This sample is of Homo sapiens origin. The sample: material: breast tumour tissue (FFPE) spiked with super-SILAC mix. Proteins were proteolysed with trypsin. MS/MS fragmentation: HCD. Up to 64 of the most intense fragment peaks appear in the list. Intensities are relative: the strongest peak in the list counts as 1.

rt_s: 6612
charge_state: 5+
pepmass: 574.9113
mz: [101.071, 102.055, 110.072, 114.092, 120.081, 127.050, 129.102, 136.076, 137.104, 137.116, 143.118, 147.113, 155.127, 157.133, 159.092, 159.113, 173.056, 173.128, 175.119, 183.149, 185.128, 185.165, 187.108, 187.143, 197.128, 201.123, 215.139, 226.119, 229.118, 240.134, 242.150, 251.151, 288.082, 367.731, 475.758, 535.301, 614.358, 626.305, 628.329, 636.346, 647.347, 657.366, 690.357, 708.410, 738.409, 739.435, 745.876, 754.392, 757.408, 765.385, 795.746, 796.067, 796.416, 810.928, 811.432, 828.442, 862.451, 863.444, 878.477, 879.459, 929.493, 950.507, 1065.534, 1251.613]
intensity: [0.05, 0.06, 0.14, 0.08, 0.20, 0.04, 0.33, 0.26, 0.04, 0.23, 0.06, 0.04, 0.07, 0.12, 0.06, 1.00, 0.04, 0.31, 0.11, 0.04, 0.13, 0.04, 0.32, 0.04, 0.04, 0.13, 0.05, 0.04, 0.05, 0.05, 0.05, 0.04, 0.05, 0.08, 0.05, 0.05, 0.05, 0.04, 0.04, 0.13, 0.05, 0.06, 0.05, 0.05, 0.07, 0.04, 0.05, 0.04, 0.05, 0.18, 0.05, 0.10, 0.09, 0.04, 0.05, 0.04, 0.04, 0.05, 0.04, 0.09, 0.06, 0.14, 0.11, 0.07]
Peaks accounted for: y1 +R = 175.12; y4 +NFV = 535.30; y5 +T = 636.35; y6 +E = 765.39; y8 +GK = 950.51; y8^2+ = 475.76; y9 +D = 1065.53; y10 +W = 1251.61; y10^2+ = 626.31; y11^2+ +K = 690.36; y12^2+ +Q = 754.39; y13^2+ +I = 810.93; y14^2+ +H = 879.46; y16^3+ +LV = 657.37; y18^3+ +DK = 738.41; y19^3+ +G = 757.41; y20^3+ +D = 795.75; y22^3+ +SL = 862.45; b2 +SV = 187.11; y12-NH3^2+ = 745.88; a2 = 159.11; int. DG = 173.06; int. SL-CO = 173.13; int. SL = 201.12; int. LD = 229.12; int. IQ = 242.15; int. HI = 251.15; int. DGD = 288.08; imm. Q = 101.07; imm. E = 102.06; imm. H = 110.07; imm. F = 120.08; imm. W = 159.09; y13^2+ iso1 = 811.43
Peptide: SVVSLDGDKLVHIQKWDGKETNFVR
How sure: firm
Modifications: none
Chemical formula: C128H204N36O39
Monoisotopic mass: 2869.5086 Da
Matched intensity: 63%
Protein's organism: Homo sapiens
Residues the ladder does not order: S1-V2, S4-L5, D8-K9, L10-V11, G18-K19, N22-V24